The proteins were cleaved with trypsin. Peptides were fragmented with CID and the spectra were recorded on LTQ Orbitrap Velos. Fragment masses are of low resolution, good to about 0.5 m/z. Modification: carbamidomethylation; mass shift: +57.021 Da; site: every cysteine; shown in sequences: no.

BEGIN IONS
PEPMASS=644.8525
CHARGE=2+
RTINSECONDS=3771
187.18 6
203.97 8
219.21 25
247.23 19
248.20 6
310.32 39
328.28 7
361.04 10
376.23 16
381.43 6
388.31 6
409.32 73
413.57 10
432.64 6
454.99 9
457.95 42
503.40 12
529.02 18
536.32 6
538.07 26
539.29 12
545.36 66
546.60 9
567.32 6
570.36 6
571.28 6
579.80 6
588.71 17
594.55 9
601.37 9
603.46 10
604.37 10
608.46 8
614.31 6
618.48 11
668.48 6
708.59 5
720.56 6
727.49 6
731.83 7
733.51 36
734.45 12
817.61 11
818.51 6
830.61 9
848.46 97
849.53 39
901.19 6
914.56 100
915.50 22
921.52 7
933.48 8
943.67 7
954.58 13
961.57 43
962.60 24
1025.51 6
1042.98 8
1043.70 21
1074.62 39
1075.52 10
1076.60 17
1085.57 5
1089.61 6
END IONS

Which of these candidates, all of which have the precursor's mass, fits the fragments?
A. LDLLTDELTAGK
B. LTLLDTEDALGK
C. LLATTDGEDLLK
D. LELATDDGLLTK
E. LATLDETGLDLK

B - LTLLDTEDALGK.

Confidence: 0.99
Matched peaks:
* 388.31 = y4
* 503.40 = y5
* 733.51 = y7
* 848.46 = y8
* 961.57 = y9
* 1074.62 = y10
* 538.07 = y10^2
* 328.28 = b3
* 1085.57 = b10
* 614.31 = y6-H2O
* 943.67 = y9-H2O
* 529.02 = y10-H2O^2
* 310.32 = b3-H2O
* 954.58 = b9-H2O
* 734.45 = y7 13C
* 849.53 = y8 13C
* 962.60 = y9 13C
* 1075.52 = y10 13C